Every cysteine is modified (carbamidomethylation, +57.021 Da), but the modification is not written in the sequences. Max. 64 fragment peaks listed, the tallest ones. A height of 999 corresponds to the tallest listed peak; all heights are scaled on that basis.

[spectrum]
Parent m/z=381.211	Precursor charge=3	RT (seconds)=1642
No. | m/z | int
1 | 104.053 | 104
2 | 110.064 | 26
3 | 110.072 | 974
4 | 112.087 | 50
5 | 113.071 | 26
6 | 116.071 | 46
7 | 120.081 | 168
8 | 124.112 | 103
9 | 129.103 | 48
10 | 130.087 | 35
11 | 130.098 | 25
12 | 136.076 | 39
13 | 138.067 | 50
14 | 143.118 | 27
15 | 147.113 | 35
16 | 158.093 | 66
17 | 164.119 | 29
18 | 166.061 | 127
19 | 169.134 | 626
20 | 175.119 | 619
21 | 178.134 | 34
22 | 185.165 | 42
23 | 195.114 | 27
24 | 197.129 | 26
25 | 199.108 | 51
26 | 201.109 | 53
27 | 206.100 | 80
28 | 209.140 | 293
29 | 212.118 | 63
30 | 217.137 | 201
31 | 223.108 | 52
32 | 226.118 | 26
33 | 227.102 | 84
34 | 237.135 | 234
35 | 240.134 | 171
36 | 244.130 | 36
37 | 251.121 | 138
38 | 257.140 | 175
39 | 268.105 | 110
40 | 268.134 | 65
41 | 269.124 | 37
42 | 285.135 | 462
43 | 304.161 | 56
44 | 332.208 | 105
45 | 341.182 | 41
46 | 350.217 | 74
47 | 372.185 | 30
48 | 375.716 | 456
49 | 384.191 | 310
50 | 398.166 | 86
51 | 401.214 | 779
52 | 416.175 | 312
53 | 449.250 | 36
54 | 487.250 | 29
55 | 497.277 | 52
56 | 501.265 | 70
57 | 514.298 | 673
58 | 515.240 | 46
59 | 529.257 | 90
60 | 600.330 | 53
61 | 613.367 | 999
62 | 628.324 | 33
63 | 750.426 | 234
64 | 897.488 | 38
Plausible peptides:
  LMFHVIPER - firm, 99%
Monoisotopic mass: 1140.6114 Da | Intensity explained: 76% | Residues whose order the peaks leave open: L1-M2
Marked peaks:
175.119,y1
304.161,y2
401.214,y3
201.109,y3^2+
514.298,y4
613.367,y5
750.426,y6
375.716,y6^2+
897.488,y7
449.250,y7^2+
529.257,b4
628.324,b5
158.093,y1-NH3
384.191,y3-NH3
217.137,a2
501.265,a4
600.330,a5
199.108,int(PE-CO)
209.140,int(HV-CO)
227.102,int(PE)
237.135,int(HV)
257.140,int(FH-CO)
285.135,int(FH)
350.217,int(HVI)
416.175,int(MFH)
515.240,int(MFHV)
104.053,immonium M
110.072,immonium H
112.087,immonium R-NH3
120.081,immonium F

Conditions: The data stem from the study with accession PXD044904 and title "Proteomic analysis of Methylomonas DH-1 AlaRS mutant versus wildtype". Sampled organism(s): Methylomonas sp. Sample details: strain: DH-1; material: cells; medium: nitrate mineral salts medium with 20% methane. Proteins were subjected to digestion with trypsin. MS instrument: Q Exactive Plus | fragmentation: HCD.